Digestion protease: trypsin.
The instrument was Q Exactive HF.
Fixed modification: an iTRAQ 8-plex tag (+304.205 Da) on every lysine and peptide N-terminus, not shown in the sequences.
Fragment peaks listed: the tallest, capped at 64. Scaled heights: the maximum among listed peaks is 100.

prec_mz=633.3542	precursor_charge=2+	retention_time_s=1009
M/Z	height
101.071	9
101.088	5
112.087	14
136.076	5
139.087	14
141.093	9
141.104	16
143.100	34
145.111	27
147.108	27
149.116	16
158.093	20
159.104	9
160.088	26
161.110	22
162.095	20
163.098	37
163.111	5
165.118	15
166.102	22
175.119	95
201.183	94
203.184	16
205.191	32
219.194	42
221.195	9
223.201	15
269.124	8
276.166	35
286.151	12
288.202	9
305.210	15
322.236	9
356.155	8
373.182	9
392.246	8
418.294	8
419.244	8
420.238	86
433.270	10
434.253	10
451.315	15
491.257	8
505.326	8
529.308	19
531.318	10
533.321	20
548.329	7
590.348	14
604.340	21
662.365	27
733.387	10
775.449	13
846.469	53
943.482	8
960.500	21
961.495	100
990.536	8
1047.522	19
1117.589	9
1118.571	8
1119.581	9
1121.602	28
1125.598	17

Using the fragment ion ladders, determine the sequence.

Converting the precursor at m/z 633.3542 (2+) to neutral mass gives 1264.694 Da.

For the y series, read from the C-terminus and start from water plus a proton (19.018):
y1 175.119: +156.101 = R
y? 491.257: +316.138 = residues left unassigned
y? 604.340: +113.083 = L/I
y? 733.387: +129.047 = E
y? 846.469: +113.082 = L/I
MH+ exceeds the last y ion by 419.23, corresponding to D with the terminal +304.21

b-ion ladder, read starting at the N-terminus, from a single proton (1.007):
b1 420.238: +419.231 = D with the terminal +304.21
b2 533.321: +113.083 = L/I
b3 662.365: +129.044 = E
b4 775.449: +113.084 = L/I

The steps fix DLEL[316.138]R, where a mass stands for residues that they leave open. L = Leu or Ile.

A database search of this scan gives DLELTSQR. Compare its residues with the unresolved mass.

Gap 316.138 -> TSQ (316.138)
The whole peptide comes to 1264.693 Da, against 1264.694 measured.

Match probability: 99%
Fragment matches: {"imm Q": 101.071, "imm R-NH3": 112.087, "y1-NH3+": 158.093, "y1+": 175.119, "y2-NH3+": 286.151, "whole tag": 305.210, "y3-NH3+": 373.182, "a1+": 392.246, "b1+": 420.238, "y4+": 491.257, "a2+": 505.326, "b2+": 533.321, "y5+": 604.340, "b3+": 662.365, "y6+": 733.387, "b4+": 775.449, "y7+": 846.469}